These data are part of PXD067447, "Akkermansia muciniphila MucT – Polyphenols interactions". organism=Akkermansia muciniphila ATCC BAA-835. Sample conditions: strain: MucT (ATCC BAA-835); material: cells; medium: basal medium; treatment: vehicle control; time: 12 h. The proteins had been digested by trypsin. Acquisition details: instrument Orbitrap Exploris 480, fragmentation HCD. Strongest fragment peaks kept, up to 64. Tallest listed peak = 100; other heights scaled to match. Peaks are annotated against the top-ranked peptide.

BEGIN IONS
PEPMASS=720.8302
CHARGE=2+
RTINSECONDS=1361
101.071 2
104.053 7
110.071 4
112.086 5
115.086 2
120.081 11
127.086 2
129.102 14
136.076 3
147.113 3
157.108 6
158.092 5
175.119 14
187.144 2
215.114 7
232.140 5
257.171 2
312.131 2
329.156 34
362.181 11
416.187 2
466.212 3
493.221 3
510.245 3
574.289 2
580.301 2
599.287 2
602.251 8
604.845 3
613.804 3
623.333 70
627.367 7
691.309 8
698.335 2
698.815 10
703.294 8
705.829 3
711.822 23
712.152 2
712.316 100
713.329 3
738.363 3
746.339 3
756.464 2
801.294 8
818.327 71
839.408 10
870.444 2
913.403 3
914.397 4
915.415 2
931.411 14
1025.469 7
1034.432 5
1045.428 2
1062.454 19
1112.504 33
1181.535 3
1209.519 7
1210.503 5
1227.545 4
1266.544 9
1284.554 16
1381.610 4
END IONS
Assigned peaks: Imm-M (104.053); Imm-R-NH3 (112.086); Imm-F (120.081); y1-H2O (157.108); y1-NH3 (158.092); y1 (175.119); y2-NH3 (215.114); y2 (232.140); b3-NH3 (312.131); b3 (329.156); y3-NH3 (362.181); b4 (416.187); b9²⁺ (466.212); y4-NH3 (493.221); y4 (510.245); b6 (602.251); y5 (623.333); b7 (703.294); p-H2O²⁺ (711.822); p-NH3²⁺ (712.316); y6 (738.363); b8-NH3 (801.294); b8 (818.327); y7 (839.408); b9-H2O (913.403); b9 (931.411); y9 (1025.469); b10-NH3 (1045.428); b10 (1062.454); y10 (1112.504); b11 (1209.519); y11-NH3 (1210.503); y11 (1227.545); b12 (1266.544); y12 (1284.554)
Likeliest peptide: RGDSGETDLMFGR
Assignment confidence: firm
Formula: C58H93N19O22S
Backbone bonds with an ion: 11 of 12
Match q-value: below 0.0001
Protein match: Corrinoid adenosyltransferase (Amuc_0913, B2UQL0)
Location: 7-19
Species: Akkermansia muciniphila
Precursor neutral mass: 1439.646 Da